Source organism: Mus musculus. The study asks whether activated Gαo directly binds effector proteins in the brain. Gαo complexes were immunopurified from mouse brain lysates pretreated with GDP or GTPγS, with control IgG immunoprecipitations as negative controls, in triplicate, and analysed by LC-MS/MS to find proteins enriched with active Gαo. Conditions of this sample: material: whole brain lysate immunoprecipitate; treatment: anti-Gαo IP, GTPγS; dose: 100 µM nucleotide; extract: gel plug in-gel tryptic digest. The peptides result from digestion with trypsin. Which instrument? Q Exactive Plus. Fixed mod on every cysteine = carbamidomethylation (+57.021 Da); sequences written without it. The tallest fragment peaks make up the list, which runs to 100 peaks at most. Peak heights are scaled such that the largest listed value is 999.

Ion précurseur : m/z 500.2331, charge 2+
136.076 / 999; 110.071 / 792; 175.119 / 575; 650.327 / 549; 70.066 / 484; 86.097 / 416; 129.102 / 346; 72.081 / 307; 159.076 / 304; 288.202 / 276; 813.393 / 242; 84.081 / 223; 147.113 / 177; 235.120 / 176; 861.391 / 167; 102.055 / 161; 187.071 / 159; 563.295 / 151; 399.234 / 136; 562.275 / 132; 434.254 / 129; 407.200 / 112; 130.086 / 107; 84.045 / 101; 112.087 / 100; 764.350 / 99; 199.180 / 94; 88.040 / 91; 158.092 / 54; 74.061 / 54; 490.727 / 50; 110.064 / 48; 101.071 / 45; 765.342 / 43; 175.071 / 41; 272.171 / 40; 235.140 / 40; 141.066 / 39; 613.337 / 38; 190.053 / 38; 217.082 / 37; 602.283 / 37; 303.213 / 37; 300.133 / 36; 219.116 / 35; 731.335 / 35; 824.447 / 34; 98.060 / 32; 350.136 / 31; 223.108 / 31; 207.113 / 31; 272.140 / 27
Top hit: DAYSEMKR
Assignment confidence: 99%
Modified residues: none; Elemental formula: C41H66N12O15S; Calculated monoisotopic mass: 998.4491 Da; From protein: Novel acetylcholine receptor chaperone (Tmem35a, Q9D328); Position in protein: 35-42; Residues the ladder does not order: D1-A2
Peak assignments:
- 84.045: imm. E-H2O
- 84.081: imm. K-NH3
- 88.040: a1
- 102.055: imm. E
- 112.087: imm. R-NH3
- 136.076: imm. Y
- 158.092: y1-NH3
- 159.076: a2
- 175.119: y1
- 187.071: b2
- 217.082: internal SE
- 303.213: y2
- 350.136: b3
- 407.200: y6^2
- 434.254: y3
- 563.295: y4
- 650.327: y5
- 813.393: y6